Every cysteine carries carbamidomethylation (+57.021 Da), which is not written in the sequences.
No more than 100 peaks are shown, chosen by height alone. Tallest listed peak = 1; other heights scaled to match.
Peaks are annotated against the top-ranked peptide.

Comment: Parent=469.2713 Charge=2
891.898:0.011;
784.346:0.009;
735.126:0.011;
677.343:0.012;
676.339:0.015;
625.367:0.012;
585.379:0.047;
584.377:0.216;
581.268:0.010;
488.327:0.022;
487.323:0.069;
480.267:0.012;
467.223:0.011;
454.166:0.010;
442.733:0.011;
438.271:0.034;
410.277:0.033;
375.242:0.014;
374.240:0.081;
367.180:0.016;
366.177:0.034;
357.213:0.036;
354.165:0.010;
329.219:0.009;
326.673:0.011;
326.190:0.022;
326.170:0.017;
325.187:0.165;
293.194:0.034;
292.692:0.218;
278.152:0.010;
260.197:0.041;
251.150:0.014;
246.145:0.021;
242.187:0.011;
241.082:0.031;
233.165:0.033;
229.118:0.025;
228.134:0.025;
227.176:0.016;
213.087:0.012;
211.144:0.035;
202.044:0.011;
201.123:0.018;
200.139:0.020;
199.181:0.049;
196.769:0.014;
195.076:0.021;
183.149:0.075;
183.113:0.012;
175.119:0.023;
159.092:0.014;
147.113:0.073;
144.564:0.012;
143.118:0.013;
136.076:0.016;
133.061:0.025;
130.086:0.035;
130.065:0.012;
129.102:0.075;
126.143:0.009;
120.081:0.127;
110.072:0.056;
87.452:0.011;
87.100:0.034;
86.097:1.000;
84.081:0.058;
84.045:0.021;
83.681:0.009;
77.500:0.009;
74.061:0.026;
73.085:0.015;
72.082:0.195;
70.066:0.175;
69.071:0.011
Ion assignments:
mz,ion
147.113,y1 +K
260.197,y2 +I
374.240,y3 +N
487.323,y4 +I
584.377,y5 +P
292.692,y5++
241.082,b2 +[-17.0265]-QE
354.165,b3 +L
129.102,y1-H2O
130.086,y1-NH3
242.187,y2-H2O
357.213,y3-NH3
84.045,a1
213.087,a2
326.170,a3
183.149,LP-CO internal
200.139,IN-CO internal
211.144,LP internal
228.134,IN internal
325.187,PIN internal
438.271,LPIN internal
70.066,immonium P
84.081,immonium K-NH3
86.097,immonium L/I
87.100,immonium L/I isotope
293.194,y5++ isotope
326.190,PIN internal isotope
375.242,y3 isotope
488.327,y4 isotope
585.379,y5 isotope
Candidates:
* [-17.0265]-QELPINIK (prob. 0.99)
Formula: C43H72N10O13
Monoisotopic mass: 936.5280 Da
Mass error: +0.0 ppm
Backbone bonds with an ion: 6 of 7
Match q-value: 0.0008
Organism: Dicentrarchus labrax

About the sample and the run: Sample: Dicentrarchus labrax. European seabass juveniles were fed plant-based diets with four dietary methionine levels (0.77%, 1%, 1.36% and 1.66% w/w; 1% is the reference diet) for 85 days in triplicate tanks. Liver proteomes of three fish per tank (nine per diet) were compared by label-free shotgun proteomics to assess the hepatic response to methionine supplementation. Sample conditions: material: liver; time: 85 days of feeding. Digestion protease: trypsin. The measurements were made on Q Exactive.